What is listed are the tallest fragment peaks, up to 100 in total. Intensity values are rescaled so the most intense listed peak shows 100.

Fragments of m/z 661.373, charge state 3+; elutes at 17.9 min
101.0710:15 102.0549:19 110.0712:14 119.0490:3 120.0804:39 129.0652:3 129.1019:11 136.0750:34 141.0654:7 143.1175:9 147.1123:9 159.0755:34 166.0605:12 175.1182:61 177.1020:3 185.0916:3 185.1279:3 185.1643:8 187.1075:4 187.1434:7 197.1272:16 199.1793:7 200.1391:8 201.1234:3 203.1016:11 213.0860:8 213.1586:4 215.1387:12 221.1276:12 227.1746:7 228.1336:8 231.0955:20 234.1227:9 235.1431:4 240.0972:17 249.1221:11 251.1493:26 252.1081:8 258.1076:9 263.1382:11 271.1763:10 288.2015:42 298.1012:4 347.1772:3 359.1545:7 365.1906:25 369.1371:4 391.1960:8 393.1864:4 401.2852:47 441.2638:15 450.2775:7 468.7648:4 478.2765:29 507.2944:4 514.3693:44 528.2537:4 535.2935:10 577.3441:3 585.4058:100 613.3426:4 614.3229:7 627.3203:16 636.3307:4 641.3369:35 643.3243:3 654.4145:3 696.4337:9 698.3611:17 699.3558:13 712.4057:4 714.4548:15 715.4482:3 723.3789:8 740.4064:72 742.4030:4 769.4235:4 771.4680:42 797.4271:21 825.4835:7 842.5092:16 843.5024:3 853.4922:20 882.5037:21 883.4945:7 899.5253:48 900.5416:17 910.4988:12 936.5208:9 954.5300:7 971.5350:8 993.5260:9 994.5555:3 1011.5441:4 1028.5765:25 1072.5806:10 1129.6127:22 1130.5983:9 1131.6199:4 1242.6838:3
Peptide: IHNIYVLTEQE[+57.0215]ALLLR
Match confidence: low
Lower-ranked matches: IHNIYVLTE[+57.0215]QEALLLR - very low
The peaks do not settle the modification site.
Observed mass: 1981.097 Da
Peak identities (first sequence):
175.1182 → y1
288.2015 → y2
401.2852 → y3
514.3693 → y4
585.4058 → y5
771.4680 → y6
899.5253 → y7
1028.5765 → y8
1129.6127 → y9
1242.6838 → y10
251.1493 → b2
365.1906 → b3
478.2765 → b4
641.3369 → b5
740.4064 → b6
853.4922 → b7
954.5300 → b8
699.3558 → b11^2+
271.1763 → y2-NH3
882.5037 → y7-NH3
441.2638 → y7-H2O^2+
1011.5441 → y8-NH3
613.3426 → y10-NH3^2+
347.1772 → b3-H2O
723.3789 → b6-NH3
936.5208 → b8-H2O
468.7648 → b8-H2O^2+
450.2775 → a4
185.1279 → int(AL)
185.1643 → int(VL-CO)
187.1434 → int(LT-CO)
197.1272 → int(LT-H2O)
199.1793 → int(LL-CO)
200.1391 → int(NI-CO)
203.1016 → int(TE-CO)
213.0860 → int(TE-H2O)
213.1586 → int(VL)
215.1387 → int(LT)
227.1746 → int(LL)
228.1336 → int(NI)
231.0955 → int(TE)
235.1431 → int(YV-CO)
240.0972 → int(EQ-H2O)
252.1081 → int(HN)
258.1076 → int(EQ)
263.1382 → int(YV)
359.1545 → int(TEQ)
391.1960 → int(NIY)
528.2537 → int(HNIY)
101.0710 → imm. Q
102.0549 → imm. E
110.0712 → imm. H
136.0750 → imm. Y

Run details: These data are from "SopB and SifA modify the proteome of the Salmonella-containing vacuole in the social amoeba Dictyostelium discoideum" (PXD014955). Species listed for the study: Dictyostelium discoideum and Salmonella enterica subsp. enterica serovar Typhimurium str. 14028S. Recorded for this sample: fraction: gel slice 3. Enzyme used for proteolysis: trypsin. Acquisition: HCD on Q Exactive.